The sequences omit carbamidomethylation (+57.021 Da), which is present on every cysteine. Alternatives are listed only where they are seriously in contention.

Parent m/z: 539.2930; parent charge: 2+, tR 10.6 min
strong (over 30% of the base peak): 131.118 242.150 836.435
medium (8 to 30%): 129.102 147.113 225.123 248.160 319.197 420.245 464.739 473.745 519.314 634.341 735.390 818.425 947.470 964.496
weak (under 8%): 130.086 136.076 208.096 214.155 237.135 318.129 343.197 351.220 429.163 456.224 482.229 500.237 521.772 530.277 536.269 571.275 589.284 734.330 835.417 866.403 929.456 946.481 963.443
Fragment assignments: 147.113 [y1], 248.160 [y2], 319.197 [y3], 420.245 [y4], 519.314 [y5], 634.341 [y6], 735.390 [y7], 836.435 [y8], 964.496 [y9], 242.150 [b2], 343.197 [b3], 129.102 [y1-18], 130.086 [y1-17], 818.425 [y8-18], 946.481 [y9-18], 947.470 [y9-17], 473.745 [y9-18^2], 225.123 [b2-17], 214.155 [a2], 318.129 [int(TTD)]
Rank 1: IQTTDVTATK
P(correct): 99%
Modified residues: none
Monoisotopic mass: 1076.5714 Da
Precursor error: +0.1 ppm
Intensity explained: 74%
Protein: RNA helicase (AWC38_SpisGene1080, A0A2B4SZN7)
Position in protein: 37-46
Precursor neutral mass: 1076.571 Da
Order not fixed by the main ion series: none

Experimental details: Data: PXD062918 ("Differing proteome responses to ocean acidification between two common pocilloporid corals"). Organism: Stylophora pistillata. The study asks how two pocilloporid corals, Stylophora pistillata and Pocillopora damicornis, adjust their proteomes to ocean acidification. Colonies were kept for about two months in seawater at control (~480 ppm), moderate (~940 ppm) or high (~2800 ppm) pCO2, and whole-body tissue was analysed by label-free quantitative proteomics with three or more replicates per species and treatment. Experimental condition: material: whole body tissue; treatment: seawater pCO2 ~480 ppm (control); time: 62 days; medium: seawater at 28 C; method: Q Exactive HF, label-free. Cleavage enzyme: trypsin. Fragmentation = HCD.